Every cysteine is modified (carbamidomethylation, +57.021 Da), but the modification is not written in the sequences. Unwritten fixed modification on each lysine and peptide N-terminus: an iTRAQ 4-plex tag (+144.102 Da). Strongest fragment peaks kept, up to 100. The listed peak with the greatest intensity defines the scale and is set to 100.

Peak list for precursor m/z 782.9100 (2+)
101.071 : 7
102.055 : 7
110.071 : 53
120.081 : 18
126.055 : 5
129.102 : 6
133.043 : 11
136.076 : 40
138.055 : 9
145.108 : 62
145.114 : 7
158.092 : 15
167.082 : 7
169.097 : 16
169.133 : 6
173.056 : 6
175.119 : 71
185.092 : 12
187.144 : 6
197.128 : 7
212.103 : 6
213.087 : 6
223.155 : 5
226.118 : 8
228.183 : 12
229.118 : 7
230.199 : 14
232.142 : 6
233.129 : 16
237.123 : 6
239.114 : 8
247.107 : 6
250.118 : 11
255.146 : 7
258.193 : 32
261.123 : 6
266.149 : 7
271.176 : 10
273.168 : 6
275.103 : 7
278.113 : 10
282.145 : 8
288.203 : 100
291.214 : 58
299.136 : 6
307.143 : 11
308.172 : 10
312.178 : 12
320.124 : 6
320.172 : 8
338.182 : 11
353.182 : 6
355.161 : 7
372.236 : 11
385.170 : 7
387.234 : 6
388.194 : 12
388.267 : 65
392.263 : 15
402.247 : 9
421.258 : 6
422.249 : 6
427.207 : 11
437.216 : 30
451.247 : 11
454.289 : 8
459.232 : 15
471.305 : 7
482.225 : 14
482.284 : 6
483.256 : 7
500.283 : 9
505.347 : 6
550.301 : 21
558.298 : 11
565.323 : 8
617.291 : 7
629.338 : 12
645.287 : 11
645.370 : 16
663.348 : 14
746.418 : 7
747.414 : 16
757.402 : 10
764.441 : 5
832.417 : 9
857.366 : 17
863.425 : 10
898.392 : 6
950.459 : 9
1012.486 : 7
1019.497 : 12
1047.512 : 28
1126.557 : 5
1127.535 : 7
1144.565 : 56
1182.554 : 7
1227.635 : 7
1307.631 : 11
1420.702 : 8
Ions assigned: 175.119 -> y1 | 288.203 -> y2 | 500.283 -> y4 | 663.348 -> y5 | 863.425 -> y7 | 950.459 -> y8 | 1047.512 -> y9 | 1144.565 -> y10 | 1307.631 -> y11 | 258.193 -> b1 | 421.258 -> b2 | 158.092 -> y1-17 | 271.176 -> y2-17 | 483.256 -> y4-17 | 1126.557 -> y10-18 | 1127.535 -> y10-17 | 230.199 -> a1 | 282.145 -> internal PPS | 353.182 -> internal PPSA | 385.170 -> internal PSAE | 482.225 -> internal PPSAE | 645.287 -> internal PPSAEY | 102.055 -> imm. E | 136.076 -> imm. Y | 145.108 -> cleaved tag
Likeliest peptide: LYPPSAEYPDLR (prob. 99%)
Chemical formula: C70[13C]3H109N16[15N]O21
Calculated mass: 1563.8055 Da
Precursor mass error: -0.0 ppm
Matched intensity: 40%
Bond coverage: 9 of 11
Source protein: Creatine kinase U-type, mitochondrial (Ckmt1, P30275)
Location: 47-58
Species: Mus musculus
Residues the ladder does not order: A6-E7, P9-D10

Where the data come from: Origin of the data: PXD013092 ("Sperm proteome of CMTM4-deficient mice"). Source organism: Mus musculus. Conditions of this sample: material: sperm; itraq mix: Cmtm4 knockout and wild type. Peptides were generated by digestion with trypsin. The measurements were made on Q Exactive.